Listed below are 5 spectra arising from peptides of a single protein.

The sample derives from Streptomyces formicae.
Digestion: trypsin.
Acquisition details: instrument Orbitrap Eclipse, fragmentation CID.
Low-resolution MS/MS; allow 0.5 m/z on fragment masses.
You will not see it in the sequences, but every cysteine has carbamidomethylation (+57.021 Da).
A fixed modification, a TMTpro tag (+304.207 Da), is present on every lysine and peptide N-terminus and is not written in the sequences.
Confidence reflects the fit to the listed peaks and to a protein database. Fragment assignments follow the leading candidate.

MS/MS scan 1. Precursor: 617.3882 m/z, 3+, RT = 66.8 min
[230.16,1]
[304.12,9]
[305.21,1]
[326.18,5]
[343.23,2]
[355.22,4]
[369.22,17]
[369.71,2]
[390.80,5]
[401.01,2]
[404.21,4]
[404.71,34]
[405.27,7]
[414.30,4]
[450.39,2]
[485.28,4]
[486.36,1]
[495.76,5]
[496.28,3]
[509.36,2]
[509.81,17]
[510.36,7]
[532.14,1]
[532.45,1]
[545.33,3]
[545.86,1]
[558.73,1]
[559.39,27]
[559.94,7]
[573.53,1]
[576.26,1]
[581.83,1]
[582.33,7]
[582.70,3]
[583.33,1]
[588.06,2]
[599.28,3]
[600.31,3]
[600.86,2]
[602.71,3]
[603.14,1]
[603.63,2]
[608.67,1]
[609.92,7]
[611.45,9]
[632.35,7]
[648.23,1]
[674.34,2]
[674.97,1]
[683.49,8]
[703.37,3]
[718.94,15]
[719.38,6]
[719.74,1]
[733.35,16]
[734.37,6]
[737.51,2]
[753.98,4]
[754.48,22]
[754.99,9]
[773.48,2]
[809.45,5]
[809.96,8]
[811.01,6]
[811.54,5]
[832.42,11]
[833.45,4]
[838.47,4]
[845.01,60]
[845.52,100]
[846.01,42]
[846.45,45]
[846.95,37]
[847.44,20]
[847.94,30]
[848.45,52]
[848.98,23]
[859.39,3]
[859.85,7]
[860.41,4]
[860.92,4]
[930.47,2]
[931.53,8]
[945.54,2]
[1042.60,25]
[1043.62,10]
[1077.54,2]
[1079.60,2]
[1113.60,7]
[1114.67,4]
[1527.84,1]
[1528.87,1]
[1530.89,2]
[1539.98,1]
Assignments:
343.23	y3
414.30	y4
485.28	y5
632.35	y6
733.35	y7
832.42	y8
945.54	y9
1042.60	y10
1113.60	y11
369.22	b1²⁺
404.71	b2²⁺
509.81	b4²⁺
559.39	b5²⁺
609.92	b6²⁺
683.49	b7²⁺
718.94	b8²⁺
754.48	b9²⁺
838.47	b11²⁺
326.18	y3-NH3
611.45	parent-H2O³⁺
486.36	y5 M+1
734.37	y7 M+1
833.45	y8 M+1
1043.62	y10 M+1
1114.67	y11 M+1
Assignment: KAPLVTFAAPAR
Confidence: confident

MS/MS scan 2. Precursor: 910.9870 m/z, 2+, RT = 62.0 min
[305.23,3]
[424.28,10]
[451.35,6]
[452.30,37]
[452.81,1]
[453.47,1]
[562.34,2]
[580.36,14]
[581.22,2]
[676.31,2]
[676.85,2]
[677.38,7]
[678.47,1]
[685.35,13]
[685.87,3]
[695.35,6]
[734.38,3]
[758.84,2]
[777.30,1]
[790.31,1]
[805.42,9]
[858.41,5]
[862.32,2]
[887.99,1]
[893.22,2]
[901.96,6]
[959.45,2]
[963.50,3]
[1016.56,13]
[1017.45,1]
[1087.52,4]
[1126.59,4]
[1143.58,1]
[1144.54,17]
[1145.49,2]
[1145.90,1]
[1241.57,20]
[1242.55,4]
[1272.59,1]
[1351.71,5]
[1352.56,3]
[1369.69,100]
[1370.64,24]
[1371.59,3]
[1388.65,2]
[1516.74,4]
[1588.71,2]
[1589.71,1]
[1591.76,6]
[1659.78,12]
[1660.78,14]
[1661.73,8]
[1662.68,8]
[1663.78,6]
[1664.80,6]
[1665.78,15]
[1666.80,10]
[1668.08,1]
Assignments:
451.35	y1
580.36	y2
695.35	y3
858.41	y4
959.45	y5
1016.56	y6
1087.52	y7
1144.54	y8
1369.69	y10
685.35	y10²⁺
452.30	b1
734.38	b4
805.42	b5
963.50	b7
1241.57	b9
562.34	y2-H2O
1351.71	y10-H2O
424.28	a1
901.96	parent-H2O²⁺
581.22	y2 M+1
1017.45	y6 M+1
1145.49	y8 M+1
1242.55	b9 M+1
Assignment: FPQGAGTYDEK
Confidence: confident

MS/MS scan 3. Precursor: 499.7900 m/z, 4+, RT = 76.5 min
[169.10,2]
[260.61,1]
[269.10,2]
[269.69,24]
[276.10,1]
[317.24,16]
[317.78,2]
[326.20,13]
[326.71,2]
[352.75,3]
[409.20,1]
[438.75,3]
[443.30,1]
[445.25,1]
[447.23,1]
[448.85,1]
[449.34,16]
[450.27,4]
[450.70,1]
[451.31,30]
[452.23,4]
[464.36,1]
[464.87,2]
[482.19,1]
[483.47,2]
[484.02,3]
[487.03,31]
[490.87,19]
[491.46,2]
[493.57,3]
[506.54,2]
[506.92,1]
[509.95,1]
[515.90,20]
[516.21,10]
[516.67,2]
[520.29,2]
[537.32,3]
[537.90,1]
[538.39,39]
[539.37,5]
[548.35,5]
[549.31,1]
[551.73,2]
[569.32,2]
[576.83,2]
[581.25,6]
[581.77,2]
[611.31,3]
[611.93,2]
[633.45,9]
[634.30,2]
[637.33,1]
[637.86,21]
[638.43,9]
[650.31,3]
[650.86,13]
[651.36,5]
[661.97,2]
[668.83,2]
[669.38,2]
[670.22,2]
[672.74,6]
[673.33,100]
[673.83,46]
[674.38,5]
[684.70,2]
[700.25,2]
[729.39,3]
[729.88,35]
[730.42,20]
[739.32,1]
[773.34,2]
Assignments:
451.31	y1
538.39	y2
269.69	y2²⁺
651.36	y3
326.20	y3²⁺
515.90	y12³⁺
438.75	b5²⁺
581.25	b8²⁺
637.86	b9²⁺
673.33	b10²⁺
729.88	b11²⁺
520.29	y2-H2O
633.45	y3-H2O
539.37	y2 M+1
634.30	y3-H2O M+1
Assignment: FTGEHGLDLALSK
Confidence: confident

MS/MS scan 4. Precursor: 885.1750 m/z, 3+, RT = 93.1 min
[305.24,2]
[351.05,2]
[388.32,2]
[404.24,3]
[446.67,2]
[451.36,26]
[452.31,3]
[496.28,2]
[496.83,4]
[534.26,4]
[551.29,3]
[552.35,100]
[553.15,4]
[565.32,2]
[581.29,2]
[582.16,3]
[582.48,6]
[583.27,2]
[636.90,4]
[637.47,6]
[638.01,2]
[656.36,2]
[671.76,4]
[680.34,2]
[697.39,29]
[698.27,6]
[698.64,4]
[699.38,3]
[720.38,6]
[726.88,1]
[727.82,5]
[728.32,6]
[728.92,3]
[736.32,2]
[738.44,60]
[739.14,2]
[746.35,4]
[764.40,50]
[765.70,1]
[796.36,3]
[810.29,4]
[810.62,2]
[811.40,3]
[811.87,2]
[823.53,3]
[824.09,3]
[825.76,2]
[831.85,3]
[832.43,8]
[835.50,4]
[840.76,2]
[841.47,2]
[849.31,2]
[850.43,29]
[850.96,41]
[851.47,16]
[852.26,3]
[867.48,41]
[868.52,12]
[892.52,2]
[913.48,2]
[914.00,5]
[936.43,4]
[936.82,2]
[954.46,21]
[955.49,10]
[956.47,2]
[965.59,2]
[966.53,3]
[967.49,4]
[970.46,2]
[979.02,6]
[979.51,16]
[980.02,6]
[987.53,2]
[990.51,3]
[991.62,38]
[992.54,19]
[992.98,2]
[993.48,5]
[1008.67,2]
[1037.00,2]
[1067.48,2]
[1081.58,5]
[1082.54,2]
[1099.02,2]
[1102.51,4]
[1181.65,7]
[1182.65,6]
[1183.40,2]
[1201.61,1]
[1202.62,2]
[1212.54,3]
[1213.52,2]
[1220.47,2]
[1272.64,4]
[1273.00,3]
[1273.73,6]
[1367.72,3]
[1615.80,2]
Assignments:
451.36	y1
697.39	y3
810.62	y4
867.48	y5
954.46	y6
534.26	y7²⁺
1181.65	y8
404.24	b1
764.40	b5
892.52	b6
991.62	b7
636.90	b10²⁺
850.96	b14²⁺
979.51	b17²⁺
565.32	y2-NH3
452.31	y1 M+1
698.27	y3 M+1
868.52	y5 M+1
955.49	y6 M+1
992.54	b7 M+1
1182.65	y8 M+1
Assignment: VTSTAQVPLASLNISGIDMK
Confidence: confident

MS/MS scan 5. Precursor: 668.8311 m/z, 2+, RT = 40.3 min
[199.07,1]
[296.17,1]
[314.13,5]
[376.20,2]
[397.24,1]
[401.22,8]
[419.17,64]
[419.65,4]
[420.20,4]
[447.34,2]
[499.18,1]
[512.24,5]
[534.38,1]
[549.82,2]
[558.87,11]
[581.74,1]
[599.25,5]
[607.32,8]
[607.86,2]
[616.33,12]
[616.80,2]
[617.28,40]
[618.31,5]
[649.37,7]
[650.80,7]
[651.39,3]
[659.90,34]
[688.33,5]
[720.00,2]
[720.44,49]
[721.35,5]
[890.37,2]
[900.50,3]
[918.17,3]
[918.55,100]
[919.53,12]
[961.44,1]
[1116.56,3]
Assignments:
419.17	y4
617.28	y6
688.33	y7
447.34	b2
649.37	b4
720.44	b5
918.55	b7
1116.56	b9
401.22	y4-H2O
599.25	y6-H2O
900.50	b7-H2O
659.90	parent-H2O²⁺
618.31	y6 M+1
721.35	b5 M+1
919.53	b7 M+1
Assignment: AASDAPTPTDS
Confidence: confident

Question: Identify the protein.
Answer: Htaa domain-containing protein (KY5_2269c, A0A291Q726).

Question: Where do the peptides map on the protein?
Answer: VTSTAQVPLASLNISGIDMK (148-167), FPQGAGTYDEK (285-295), FTGEHGLDLALSK (309-321), KAPLVTFAAPAR (349-360), AASDAPTPTDS (475-485).

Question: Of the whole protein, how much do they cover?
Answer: 14% coverage, from 67 of 485 residues.